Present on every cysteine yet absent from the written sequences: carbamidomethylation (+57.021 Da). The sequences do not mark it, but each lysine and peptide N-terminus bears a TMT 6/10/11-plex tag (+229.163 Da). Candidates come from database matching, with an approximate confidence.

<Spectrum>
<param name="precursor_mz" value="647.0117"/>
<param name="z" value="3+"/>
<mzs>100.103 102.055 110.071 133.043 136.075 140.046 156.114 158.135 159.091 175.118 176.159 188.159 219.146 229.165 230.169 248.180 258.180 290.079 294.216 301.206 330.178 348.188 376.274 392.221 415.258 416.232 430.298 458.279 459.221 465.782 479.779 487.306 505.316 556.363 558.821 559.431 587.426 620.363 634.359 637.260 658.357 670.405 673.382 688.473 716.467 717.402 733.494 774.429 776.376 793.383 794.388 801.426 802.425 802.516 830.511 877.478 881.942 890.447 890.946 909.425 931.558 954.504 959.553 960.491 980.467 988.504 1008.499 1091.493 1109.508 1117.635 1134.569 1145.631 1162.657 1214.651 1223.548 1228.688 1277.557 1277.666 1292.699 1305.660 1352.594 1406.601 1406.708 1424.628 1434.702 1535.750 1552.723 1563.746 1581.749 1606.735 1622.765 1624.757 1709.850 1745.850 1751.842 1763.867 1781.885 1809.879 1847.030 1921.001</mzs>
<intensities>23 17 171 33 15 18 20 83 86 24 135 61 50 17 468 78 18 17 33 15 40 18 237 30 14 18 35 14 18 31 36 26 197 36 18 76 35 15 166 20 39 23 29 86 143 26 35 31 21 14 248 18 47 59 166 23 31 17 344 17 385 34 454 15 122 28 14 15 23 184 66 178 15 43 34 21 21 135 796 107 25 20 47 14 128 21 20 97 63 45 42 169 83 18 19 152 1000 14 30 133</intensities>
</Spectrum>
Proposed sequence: KENEWCEEK
Probability: 99%
Other possibilities: none close
Modifications: only the fixed ones
Calculated mass: 1938.0125 Da
Matched intensity: 47%
Backbone bonds with an ion: 8 of 8
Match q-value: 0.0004
Neutral mass: 1938.013 Da
Peak labels:
- imm E, 102.055
- imm C(cam), 133.043
- imm W, 159.091
- intact tag, 230.169
- b1^2, 294.216
- y1, 376.274
- y2-H2O, 487.306
- y2, 505.316
- a1, 559.431
- b1, 587.426
- y3, 634.359
- a2, 688.473
- b2, 716.467
- y4-H2O, 776.376
- y4, 794.388
- a3, 802.516
- b3, 830.511
- a4, 931.558
- b4, 959.553
- y5, 980.467
- y6-H2O, 1091.493
- y6, 1109.508
- a5, 1117.635
- b5, 1145.631
- y7, 1223.548
- a6, 1277.666
- b6, 1305.660
- y8, 1352.594
- a7, 1406.708
- b7, 1434.702
- a8, 1535.750
- b8, 1563.746

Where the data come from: Sample origin: Nematostella vectensis. The peptides result from digestion with trypsin. Acquired on Q Exactive.